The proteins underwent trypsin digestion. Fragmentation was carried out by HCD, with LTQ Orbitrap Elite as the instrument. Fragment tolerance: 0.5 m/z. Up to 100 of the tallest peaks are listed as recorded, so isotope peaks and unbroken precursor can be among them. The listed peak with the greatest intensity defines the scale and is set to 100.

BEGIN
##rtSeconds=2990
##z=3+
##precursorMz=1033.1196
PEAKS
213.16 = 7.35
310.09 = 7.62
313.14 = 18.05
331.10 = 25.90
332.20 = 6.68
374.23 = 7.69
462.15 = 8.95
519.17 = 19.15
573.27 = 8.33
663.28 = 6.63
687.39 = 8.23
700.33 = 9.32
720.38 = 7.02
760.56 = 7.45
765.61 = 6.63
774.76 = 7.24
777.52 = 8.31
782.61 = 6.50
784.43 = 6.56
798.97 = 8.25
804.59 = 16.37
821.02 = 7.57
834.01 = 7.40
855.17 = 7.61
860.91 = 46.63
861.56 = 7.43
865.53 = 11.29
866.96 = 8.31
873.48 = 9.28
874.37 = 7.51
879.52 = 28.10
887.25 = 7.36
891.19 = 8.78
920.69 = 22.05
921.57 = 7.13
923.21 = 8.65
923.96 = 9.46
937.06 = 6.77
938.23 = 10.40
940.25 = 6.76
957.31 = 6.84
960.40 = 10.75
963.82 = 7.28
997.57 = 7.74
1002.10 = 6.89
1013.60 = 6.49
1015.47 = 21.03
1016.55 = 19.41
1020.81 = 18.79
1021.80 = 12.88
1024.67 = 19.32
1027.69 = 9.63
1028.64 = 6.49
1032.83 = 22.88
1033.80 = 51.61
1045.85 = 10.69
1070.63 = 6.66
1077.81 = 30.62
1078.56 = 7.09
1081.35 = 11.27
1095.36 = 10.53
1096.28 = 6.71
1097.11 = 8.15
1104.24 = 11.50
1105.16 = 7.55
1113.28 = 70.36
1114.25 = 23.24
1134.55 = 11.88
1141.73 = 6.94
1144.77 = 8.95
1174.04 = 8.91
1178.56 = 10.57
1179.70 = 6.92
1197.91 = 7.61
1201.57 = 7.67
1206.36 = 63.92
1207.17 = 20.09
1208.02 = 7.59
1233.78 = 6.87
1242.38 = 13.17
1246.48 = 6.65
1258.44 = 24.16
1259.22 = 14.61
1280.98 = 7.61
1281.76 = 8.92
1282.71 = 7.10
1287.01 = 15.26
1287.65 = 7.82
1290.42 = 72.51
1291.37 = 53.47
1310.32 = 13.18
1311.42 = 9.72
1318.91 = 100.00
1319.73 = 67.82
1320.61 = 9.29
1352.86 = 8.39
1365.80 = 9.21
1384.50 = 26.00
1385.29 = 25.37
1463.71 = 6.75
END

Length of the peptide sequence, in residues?
It has 28 residues.

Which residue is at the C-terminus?
Lysine, symbol K.

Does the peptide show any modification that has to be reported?
Yes, it has oxidation on M23.

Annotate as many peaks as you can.
313.14: b3-H2O; 331.10: b3; 462.15: b4; 519.17: b5; 573.27: y5; 687.39: b7; 720.38: y6; 777.52: y7; 782.61: y14 2+; 804.59: y21 3+; 873.48: b8 or b16-H2O 2+; 879.52: y24 3+; 920.69: y16 2+; 940.25: y8; 997.57: y9; 1020.81: y18 2+; 1077.81: y19 2+; 1113.28: y20 2+; 1134.55: y10; 1206.36: y21 2+; 1246.48: y11-NH3; 1258.44: b12; 1290.42: y23 2+; 1318.91: y24 2+; 1384.50: y25 2+

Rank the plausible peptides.
DSQMGPAWANSLFEDNAEHGYGM[+15.9949]QLGQK
Certainty: very strong, 99%
Could also be: nothing close